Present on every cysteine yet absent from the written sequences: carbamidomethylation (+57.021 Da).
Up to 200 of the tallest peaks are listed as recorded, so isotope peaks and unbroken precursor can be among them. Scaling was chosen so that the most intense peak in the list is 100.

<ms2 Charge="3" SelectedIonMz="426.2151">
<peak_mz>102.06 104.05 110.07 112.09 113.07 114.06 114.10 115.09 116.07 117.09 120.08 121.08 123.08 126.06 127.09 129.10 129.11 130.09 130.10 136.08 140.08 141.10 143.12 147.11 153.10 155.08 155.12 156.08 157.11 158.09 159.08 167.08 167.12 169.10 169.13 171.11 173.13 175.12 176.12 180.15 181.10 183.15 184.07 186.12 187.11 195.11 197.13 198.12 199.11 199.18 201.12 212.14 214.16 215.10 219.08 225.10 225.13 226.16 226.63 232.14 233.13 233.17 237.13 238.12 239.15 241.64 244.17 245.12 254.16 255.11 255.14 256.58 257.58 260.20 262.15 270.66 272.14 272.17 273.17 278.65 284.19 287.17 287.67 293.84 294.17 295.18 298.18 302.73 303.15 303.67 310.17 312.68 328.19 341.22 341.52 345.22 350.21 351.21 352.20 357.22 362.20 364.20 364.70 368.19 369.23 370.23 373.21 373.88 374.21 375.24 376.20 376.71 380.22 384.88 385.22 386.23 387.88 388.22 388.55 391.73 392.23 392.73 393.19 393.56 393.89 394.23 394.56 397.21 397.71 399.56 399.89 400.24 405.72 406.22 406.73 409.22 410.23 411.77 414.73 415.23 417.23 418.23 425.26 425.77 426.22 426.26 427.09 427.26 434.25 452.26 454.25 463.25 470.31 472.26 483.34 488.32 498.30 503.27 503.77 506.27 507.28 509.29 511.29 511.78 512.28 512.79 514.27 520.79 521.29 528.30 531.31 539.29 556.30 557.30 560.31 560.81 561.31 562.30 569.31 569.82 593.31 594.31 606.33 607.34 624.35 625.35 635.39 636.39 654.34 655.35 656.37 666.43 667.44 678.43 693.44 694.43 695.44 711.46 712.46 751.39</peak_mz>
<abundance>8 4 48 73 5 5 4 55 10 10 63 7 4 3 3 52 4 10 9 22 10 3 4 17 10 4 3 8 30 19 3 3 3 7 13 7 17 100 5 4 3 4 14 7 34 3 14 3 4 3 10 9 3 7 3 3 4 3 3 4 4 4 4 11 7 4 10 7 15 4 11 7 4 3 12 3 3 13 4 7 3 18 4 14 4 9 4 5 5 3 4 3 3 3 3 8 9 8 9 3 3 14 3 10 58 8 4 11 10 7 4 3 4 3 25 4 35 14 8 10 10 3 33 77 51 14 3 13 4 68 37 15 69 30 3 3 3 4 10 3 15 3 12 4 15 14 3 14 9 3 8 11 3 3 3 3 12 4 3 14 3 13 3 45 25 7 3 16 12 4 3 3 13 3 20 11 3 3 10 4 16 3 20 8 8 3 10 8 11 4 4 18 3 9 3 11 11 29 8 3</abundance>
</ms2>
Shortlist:
* RPDRQQM[Oxidation]SSR, probability 90%
Chemical formula: C48H85N21O18S | Theoretical neutral mass: 1275.6102 Da | Error: +10.4 ppm | Matched intensity: 14% | Bond coverage: 6 of 9 | Order not shown by the fragments: R4-Q5, Q6-S8
Fragment annotation: 129.10 -> a1 | 157.11 -> y1-H2O | 175.12 -> y1 | 254.16 -> b2 | 262.15 -> y2 | 369.23 -> b3 | 370.23 -> b3 iso1 | 512.28 -> y8++ | 560.81 -> y9++ | 624.35 -> y5 | 625.35 -> y5 iso1

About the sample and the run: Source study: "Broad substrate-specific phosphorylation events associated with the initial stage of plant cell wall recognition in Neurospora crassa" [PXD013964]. Derived from Neurospora crassa. Conditions of this sample: strain: FGSC 2489; genotype: wild type; medium: Vogel's salts, pre-grown on 2% sucrose; treatment: no carbon; time: 1 hour; extract: IMAC phosphopeptide enrichment. For these measurements the instrument was Q Exactive. Fragment masses are of low resolution, good to about 0.5 m/z.